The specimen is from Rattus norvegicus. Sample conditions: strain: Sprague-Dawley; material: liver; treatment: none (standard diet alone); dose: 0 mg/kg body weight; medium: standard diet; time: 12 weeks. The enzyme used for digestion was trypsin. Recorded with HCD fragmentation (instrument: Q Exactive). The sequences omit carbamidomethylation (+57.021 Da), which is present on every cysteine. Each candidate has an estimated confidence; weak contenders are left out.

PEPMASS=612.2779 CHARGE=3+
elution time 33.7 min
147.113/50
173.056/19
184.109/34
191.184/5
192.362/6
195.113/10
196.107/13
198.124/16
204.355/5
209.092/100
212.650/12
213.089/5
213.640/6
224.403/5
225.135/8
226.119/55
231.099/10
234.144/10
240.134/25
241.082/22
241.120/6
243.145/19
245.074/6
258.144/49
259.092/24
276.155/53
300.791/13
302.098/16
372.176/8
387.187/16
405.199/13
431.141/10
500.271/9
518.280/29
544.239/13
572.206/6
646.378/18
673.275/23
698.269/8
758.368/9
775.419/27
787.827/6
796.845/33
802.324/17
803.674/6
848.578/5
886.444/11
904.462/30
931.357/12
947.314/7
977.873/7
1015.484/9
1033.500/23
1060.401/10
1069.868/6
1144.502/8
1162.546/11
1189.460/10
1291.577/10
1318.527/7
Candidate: NKGDEEEEEEKLEEK [very high, 99%]
Modified residues: none
Bonds covered: 11 of 14
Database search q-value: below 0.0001
Measured neutral mass: 1833.812 Da
Stretches of unproven order: N1-K2, G3-E5
Assigned peaks: {"147.113": "y1", "173.056": "int GD", "225.135": "b2-18", "226.119": "b2-17", "231.099": "int EE-28", "241.082": "int EE-18", "243.145": "b2", "245.074": "int DE", "258.144": "y2-18", "259.092": "int EE", "276.155": "y2", "302.098": "int GDE", "372.176": "int LEE", "387.187": "y3-18", "405.199": "y3", "431.141": "int GDEE", "500.271": "y4-18", "518.280": "y4", "544.239": "b5", "646.378": "y5", "673.275": "b6", "775.419": "y6", "787.827": "y13-18^2+", "796.845": "y13^2+", "802.324": "b7", "886.444": "y7-18", "904.462": "y7", "931.357": "b8", "1015.484": "y8-18", "1033.500": "y8", "1060.401": "b9", "1162.546": "y9", "1189.460": "b10", "1291.577": "y10"}